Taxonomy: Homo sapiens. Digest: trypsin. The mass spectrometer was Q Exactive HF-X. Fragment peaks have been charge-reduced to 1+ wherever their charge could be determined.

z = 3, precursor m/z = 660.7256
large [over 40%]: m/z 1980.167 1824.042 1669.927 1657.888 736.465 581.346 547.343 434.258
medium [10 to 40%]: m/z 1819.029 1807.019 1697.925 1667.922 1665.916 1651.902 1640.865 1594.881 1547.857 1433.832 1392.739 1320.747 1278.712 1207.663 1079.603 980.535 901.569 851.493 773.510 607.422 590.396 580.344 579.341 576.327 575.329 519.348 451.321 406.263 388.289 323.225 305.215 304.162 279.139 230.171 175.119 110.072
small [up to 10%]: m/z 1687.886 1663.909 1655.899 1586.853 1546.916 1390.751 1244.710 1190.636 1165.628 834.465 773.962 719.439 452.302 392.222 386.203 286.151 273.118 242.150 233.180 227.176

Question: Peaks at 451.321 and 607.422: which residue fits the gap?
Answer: They sit 156.101 apart, and that matches arginine (R) (residue mass 156.101).

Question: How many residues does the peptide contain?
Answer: Residues: 11.

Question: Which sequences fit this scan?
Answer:
1. [TMTpro]-EILLQVEDERK[TMTpro], probability 0.99

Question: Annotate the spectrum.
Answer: 736.465 -> y3 | 434.258 -> b1 | 547.343 -> b2 | 1980.167 -> prec | 773.510 -> b4 | 305.215 -> cleaved tag | 451.321 -> y1 | 1320.747 -> y8 | 1433.832 -> y9 | 901.569 -> b5 | 607.422 -> y2 | 1207.663 -> y7 | 1079.603 -> y6 | 851.493 -> y4 | 590.396 -> y2-NH3 | 519.348 -> a2 | 980.535 -> y5 | 406.263 -> a1 | 1244.710 -> b8 | 1190.636 -> y7-NH3 | 834.465 -> y4-NH3 | 1546.916 -> y10 | 773.962 -> y10^2 | 719.439 -> y3-NH3

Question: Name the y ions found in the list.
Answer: y1, y2, y3, y4, y5, y6, y7, y8, y9 and y10.

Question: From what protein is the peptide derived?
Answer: Myosin-11 (MYH11, P35749), residues 1853 to 1863.

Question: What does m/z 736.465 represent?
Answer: The peak at m/z 736.465 belongs to y3, i.e. the last 3 residues (ERK), charge 1+.